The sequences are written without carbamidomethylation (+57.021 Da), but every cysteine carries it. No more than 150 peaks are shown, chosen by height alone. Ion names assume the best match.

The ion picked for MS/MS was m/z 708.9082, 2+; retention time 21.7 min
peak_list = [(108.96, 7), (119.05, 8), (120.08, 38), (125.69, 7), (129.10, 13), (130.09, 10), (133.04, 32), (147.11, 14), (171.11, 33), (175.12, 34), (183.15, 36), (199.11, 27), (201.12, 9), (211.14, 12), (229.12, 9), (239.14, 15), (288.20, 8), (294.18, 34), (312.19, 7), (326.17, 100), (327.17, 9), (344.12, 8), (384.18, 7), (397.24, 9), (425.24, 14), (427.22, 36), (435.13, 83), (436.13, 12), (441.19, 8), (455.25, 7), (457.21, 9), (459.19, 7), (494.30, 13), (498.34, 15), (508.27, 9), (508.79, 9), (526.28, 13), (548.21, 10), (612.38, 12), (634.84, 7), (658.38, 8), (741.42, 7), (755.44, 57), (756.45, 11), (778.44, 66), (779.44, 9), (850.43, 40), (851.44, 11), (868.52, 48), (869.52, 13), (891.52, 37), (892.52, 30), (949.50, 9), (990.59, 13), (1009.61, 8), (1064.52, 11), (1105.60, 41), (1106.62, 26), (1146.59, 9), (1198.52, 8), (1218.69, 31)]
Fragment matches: y1 147.11, y2 294.18, y4 494.30, y7 778.44, y8 891.52, y9 990.59, y11 1218.69, y12++ 658.38, b2 199.11, b3 312.19, b4 427.22, b5 526.28, y1-H2O 129.10, y1-NH3 130.09, b5-H2O 508.27, a2 171.11, internal-PLD 326.17, internal-PLDV 425.24, imm(F) 120.08, internal-PLD M+1 327.17, y8 M+1 892.52
Proposed peptide: TPLDVIGNISIFK (confidence 99%)
Mods: none; Elemental formula: C66H109N15O19; Monoisotopic mass: 1415.8024 Da; Precursor neutral mass: 1415.802 Da

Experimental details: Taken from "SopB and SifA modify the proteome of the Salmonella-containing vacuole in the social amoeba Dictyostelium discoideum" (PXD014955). Organisms in this study: Dictyostelium discoideum and Salmonella enterica subsp. enterica serovar Typhimurium str. 14028S. Sample conditions: fraction: gel slice 3. Enzyme used for proteolysis: trypsin. Recorded with HCD fragmentation (instrument: Q Exactive).